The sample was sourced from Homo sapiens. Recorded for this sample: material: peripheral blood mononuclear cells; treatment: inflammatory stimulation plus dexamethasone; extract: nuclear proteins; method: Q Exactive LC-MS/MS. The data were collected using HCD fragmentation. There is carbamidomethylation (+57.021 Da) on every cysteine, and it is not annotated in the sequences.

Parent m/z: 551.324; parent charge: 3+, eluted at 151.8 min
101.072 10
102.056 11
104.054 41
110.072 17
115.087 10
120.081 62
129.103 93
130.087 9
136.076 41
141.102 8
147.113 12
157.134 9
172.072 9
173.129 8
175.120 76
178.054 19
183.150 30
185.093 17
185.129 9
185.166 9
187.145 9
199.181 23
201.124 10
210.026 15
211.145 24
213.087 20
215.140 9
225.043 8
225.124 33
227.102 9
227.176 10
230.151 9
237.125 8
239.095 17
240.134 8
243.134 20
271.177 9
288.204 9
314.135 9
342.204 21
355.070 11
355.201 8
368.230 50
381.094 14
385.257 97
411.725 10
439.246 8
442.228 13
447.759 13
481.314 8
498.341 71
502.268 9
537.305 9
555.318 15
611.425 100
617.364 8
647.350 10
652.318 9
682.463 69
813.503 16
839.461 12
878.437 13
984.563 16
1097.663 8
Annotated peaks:
mz,ion
175.120,y1
288.204,y2
385.257,y3
498.341,y4
611.425,y5
682.463,y6
813.503,y7
984.563,y9
1097.663,y10
213.087,b2
314.135,b3
442.228,b4
555.318,b5
839.461,b8
271.177,y2-NH3
368.230,y3-NH3
481.314,y4-NH3
537.305,b5-H2O
411.725,b8-NH3^2
185.093,a2
157.134,int AL-CO
172.072,int GN
183.150,int LP-CO
185.129,int AL
199.181,int LI-CO
211.145,int LP
227.176,int LI
230.151,int TK
104.054,imm M
Proposed peptides:
  PDTKLIGNMALLPIR (prob. 0.99)
Molecular formula: C74H130N20O20S; Calculated monoisotopic mass: 1650.9491 Da; Observed mass: 1650.950 Da; Order taken from the database: P1-D2, G7-N8